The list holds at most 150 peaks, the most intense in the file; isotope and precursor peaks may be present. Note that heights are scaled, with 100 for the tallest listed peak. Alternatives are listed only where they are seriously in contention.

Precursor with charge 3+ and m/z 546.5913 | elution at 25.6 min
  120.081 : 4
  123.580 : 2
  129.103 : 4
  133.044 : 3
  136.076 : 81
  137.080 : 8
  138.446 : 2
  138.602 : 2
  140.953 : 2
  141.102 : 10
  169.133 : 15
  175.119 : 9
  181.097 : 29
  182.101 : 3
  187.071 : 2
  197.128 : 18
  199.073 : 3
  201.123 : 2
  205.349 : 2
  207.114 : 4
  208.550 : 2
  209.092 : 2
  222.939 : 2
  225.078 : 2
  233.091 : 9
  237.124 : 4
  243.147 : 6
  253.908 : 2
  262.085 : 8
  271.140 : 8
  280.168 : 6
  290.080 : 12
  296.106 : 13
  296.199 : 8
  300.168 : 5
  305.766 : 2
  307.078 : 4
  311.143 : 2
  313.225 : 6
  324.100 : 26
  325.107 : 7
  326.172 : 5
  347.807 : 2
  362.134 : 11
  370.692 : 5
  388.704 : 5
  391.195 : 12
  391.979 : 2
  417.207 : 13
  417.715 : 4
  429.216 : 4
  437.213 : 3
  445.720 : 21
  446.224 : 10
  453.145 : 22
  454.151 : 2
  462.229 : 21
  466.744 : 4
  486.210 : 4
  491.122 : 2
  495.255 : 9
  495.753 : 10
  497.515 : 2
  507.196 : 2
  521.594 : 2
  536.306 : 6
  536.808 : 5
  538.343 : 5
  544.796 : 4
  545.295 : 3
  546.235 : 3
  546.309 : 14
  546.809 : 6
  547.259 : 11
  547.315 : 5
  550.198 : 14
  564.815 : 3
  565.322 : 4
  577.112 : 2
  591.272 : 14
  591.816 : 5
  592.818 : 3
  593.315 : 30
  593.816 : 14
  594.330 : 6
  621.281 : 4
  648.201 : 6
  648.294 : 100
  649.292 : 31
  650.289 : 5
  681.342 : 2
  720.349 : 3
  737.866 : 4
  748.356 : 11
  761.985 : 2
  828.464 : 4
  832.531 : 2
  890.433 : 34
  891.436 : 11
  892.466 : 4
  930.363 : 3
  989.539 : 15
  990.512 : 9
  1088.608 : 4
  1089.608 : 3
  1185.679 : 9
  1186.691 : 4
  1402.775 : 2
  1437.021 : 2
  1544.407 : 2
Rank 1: YC(+57.02)EPVVK(+114.04)GEASER
Match probability: 99%
Also possible: n/a
Mods: carbamidomethylation on C2 and a diglycine remnant of ubiquitin on K7; Precursor error: +0.3 ppm; Intensity explained: 65%; Bonds covered: 11 of 12; Taxon: Homo sapiens; Neutral mass: 1636.752 Da
Peak assignments:
648.294 y6
136.076 imm Y
890.433 y7
649.292 y6 isotope
593.315 y10²⁺
324.100 b2
453.145 b3
462.229 y4
445.720 y7²⁺
197.128 int. PV
169.133 int. PV-CO
591.272 y5
593.816 y10²⁺ isotope
550.198 b4
296.106 a2
290.080 int. C(+57.02)E
391.195 y3
748.356 b6
891.436 y7 isotope
446.224 y7²⁺ isotope
495.753 b7²⁺
175.119 y1
495.255 y8²⁺
262.085 int. C(+57.02)E-CO
296.199 int. PVV
137.080 imm Y isotope
325.107 b2 isotope
326.172 int. EPV
300.168 int. K(+114.04)G
650.289 y6 2nd isotope
538.343 int. PVVK(+114.04)
429.216 int. K(+114.04)GE
544.796 y9²⁺
486.210 int. C(+57.02)EPV
737.866 y12²⁺
545.295 y9²⁺ isotope
720.349 a6
133.044 imm C(cam)
437.213 y7-NH3²⁺
454.151 b3 isotope
187.071 int. GE

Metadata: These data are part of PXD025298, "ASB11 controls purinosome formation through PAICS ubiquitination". The sample was obtained from Homo sapiens. The peptides come from proteins digested with trypsin. Precursor fragmentation: HCD.